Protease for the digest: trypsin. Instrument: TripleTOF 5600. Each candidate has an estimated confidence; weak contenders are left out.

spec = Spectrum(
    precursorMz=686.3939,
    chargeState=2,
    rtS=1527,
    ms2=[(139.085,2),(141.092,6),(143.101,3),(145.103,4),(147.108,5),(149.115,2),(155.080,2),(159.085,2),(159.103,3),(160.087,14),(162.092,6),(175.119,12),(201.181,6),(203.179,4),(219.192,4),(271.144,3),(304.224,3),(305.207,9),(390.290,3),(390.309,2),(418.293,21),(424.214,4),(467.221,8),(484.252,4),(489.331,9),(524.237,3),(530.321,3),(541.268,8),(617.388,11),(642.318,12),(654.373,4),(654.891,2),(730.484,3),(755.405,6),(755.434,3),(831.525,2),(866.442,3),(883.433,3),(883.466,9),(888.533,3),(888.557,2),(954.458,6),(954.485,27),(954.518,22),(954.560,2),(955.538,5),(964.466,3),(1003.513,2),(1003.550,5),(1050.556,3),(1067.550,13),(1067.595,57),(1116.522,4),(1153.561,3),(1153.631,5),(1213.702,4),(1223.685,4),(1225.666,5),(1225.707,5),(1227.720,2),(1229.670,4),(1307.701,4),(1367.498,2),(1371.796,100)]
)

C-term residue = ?
Arginine, written R.

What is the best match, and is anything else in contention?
{"[+304.2054]-IAQITGPPDR": "firm, 99%"}

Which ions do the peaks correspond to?
175.12 y1, 271.14 y5++, 390.31 a1, 418.29 b1, 467.22 y4-NH3, 484.25 y4, 489.33 b2, 524.24 y5-NH3, 541.27 y5, 617.39 b3, 642.32 y6, 730.48 b4, 755.41 y7, 831.53 b5, 866.44 y8-NH3, 883.47 y8, 888.56 b6, 954.49 y9, 1371.80 parent

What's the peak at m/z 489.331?
The peak at m/z 489.331 belongs to b2, i.e. the first 2 residues (IA), charge 1+.

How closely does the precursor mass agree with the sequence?
Error in ppm: -6.7 (calculated m/z 686.3985).

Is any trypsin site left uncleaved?
None.

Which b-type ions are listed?
b1, b2, b3, b4, b5 and b6.